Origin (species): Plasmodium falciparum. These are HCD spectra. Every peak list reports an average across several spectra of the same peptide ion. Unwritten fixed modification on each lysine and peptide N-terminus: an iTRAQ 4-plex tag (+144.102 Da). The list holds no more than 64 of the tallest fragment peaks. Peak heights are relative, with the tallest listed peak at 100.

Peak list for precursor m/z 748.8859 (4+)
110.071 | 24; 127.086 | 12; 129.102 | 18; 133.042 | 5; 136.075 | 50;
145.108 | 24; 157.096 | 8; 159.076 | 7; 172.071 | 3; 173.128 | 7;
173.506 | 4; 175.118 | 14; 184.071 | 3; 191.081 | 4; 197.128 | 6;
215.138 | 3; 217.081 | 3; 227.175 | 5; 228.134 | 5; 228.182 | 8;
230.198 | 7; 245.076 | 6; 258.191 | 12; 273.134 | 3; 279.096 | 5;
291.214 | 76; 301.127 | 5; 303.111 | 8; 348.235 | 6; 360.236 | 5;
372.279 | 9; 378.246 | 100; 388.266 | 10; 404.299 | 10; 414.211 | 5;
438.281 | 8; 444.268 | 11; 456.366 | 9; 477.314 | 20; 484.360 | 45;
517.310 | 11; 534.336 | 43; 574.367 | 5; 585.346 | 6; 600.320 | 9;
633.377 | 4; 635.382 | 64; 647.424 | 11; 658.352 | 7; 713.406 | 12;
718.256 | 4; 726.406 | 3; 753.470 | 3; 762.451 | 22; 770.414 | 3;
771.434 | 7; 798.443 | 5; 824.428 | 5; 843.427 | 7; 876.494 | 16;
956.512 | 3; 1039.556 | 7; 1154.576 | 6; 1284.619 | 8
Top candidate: ILIYDNYDEIIHYM[+15.9949]SNSITGVSK
Confidence in the match: 99%
Modified residues: oxidation on M14; Elemental formula: C129[13C]6H210N30[15N]2O42S; Bonds covered: 12 of 22; Residues the ladder does not order: E9-I18
Ions assigned:
* 291.214 = y1
* 378.246 = y2
* 477.314 = y3
* 534.336 = y4
* 635.382 = y5
* 258.191 = b1
* 484.360 = b3
* 647.424 = b4
* 762.451 = b5
* 876.494 = b6
* 1039.556 = b7
* 1154.576 = b8
* 360.236 = y2-H2O
* 517.310 = y4-NH3
* 230.198 = a1
* 456.366 = a3
* 129.102 = internal GV-CO
* 157.096 = internal GV
* 159.076 = internal TG
* 197.128 = internal IT-H2O
* 215.138 = internal IT
* 217.081 = internal DE-CO
* 227.175 = internal LI
* 245.076 = internal DE
* 273.134 = internal HY-CO
* 279.096 = internal YD
* 301.127 = internal HY
* 414.211 = internal IHY
* 110.071 = imm(H)
* 136.075 = imm(Y)
* 145.108 = whole tag